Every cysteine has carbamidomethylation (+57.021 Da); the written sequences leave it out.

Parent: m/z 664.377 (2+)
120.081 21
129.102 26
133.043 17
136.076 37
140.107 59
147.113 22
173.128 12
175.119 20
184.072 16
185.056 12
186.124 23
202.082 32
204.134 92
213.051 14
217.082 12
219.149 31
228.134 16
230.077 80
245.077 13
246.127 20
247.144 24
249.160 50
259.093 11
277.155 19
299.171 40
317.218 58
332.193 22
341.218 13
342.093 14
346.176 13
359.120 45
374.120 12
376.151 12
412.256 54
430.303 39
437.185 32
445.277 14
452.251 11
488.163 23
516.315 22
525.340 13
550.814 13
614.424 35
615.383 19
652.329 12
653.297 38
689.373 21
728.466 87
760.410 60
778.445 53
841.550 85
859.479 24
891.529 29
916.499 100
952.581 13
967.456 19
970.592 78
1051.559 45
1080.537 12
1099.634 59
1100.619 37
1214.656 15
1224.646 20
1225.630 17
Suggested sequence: INK(+56.03)GVATNWLR
Confidence: 0.90
Not ruled out: none
Mods: propionylation on K3
Monoisotopic mass: 1326.7408 Da
Explained intensity: 18%
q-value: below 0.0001
Source protein: NADPH--cytochrome P450 reductase (POR, P16435)
Residues: 485-495
Organism: Homo sapiens
Measured neutral mass: 1326.739 Da
Stretches of unproven order: T7-L10
Annotated peaks: {"y1": 175.12, "y5": 689.37, "y6": 760.41, "y7": 859.48, "y8": 916.50, "y9": 1100.62, "y9(2+)": 550.81, "y10": 1214.66, "b2": 228.13, "b3": 412.26, "b4-NH3": 452.25}

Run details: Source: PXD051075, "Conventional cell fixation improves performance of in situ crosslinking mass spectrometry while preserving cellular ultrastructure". The study's record names Escherichia coli and Homo sapiens. The sample: strain: A549; material: cells; treatment: 4% formaldehyde fixation; dose: 1 mM labeling reagent; time: 30 min labeling; medium: Ham's F-12K with 10% FBS. The peptides result from digestion with trypsin. Peptides were fragmented with HCD and the spectra were recorded on Orbitrap Eclipse.